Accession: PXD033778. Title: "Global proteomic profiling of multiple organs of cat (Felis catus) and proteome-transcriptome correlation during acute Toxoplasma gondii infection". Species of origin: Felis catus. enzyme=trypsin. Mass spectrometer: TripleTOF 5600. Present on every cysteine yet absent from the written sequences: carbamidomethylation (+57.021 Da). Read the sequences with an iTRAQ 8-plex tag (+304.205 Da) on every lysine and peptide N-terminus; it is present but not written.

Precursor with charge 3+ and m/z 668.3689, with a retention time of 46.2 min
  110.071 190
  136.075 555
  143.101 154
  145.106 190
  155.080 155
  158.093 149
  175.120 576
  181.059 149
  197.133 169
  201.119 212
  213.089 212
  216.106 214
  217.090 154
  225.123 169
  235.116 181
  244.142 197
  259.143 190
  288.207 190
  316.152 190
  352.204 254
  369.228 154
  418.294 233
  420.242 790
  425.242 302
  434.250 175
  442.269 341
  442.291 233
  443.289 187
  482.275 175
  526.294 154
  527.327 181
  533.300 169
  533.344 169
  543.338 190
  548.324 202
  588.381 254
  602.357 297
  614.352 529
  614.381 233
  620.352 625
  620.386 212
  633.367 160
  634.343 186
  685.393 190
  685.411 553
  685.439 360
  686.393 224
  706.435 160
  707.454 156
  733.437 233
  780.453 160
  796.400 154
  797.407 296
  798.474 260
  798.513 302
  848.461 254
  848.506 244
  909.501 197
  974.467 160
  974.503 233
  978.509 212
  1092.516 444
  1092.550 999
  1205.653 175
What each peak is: 175.120 y1 +R, 288.207 y2 +L, 442.269 y4 +PG, 614.352 y6 +AT, 685.393 y7 +A, 798.474 y8 +L, 420.242 b1 +D, 620.352 b3 +LS, 733.437 b4 +I, 848.461 b5 +D, 1092.550 b7 +ED, 158.093 y1-NH3, 425.242 y4-NH3, 526.294 y5-NH3, 780.453 y8-H2O
Peptide: DLSIDEDILAATPGLR (almost certain, 99%)
Formula: C80[13C]7H147N22[15N]O30; Theoretical neutral mass: 2002.0889 Da; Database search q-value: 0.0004; Protein match: CABIT domain-containing protein (THEMIS, A0ABI7X175); Order not fixed by the main ion series: L2-S3, E6-D7, A11-T12, P13-G14